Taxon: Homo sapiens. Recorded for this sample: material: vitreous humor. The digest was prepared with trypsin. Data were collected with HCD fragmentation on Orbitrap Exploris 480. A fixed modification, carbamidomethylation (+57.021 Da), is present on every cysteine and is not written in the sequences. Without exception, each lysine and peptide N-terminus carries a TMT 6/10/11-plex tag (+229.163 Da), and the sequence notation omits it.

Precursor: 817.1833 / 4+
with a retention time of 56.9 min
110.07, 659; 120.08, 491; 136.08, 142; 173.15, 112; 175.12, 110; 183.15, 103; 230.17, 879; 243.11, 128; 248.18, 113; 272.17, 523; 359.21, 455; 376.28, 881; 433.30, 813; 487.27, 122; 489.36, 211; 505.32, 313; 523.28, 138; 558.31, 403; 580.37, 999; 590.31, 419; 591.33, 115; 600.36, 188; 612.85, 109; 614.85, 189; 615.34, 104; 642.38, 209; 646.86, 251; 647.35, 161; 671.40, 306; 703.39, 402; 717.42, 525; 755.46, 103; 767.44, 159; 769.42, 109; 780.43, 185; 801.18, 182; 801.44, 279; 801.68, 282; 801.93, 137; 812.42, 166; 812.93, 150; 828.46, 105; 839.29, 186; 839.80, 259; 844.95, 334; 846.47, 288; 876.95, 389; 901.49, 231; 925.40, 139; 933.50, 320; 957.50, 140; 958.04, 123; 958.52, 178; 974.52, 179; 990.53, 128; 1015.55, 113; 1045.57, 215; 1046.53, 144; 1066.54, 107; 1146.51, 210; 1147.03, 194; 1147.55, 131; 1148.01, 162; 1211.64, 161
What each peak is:
immonium H: 110.07
immonium F: 120.08
intact tag: 230.17
int. NQ: 243.11
y4^2: 359.21
y1: 376.28
y2: 433.30
y7^2: 523.28
y3: 580.37
b7^2: 590.31
b8^2: 646.86
b9^2: 703.39
y4: 717.42
b10^2: 812.42
parent-NH3^4: 812.93
y5-H2O: 828.46
y5: 846.47
b11^2: 876.95
b12^2: 933.50
y6-NH3: 957.50
y6: 974.52
y7: 1045.57
Leading candidate: SM[Oxidation]GGKEDLIW[Dioxidation]ELLNQAQEHFGK - strong, 90%
PTMs: oxidation on M2 and dioxidation on W10 | Calculated monoisotopic mass: 3264.7057 Da | Share of listed intensity explained: 54% | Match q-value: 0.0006 | Protein match: Serotransferrin (TF, P02787) | Protein positions: 274-295 | Protein's organism: Homo sapiens | Order not fixed by the main ion series: S1-D7, L13-Q15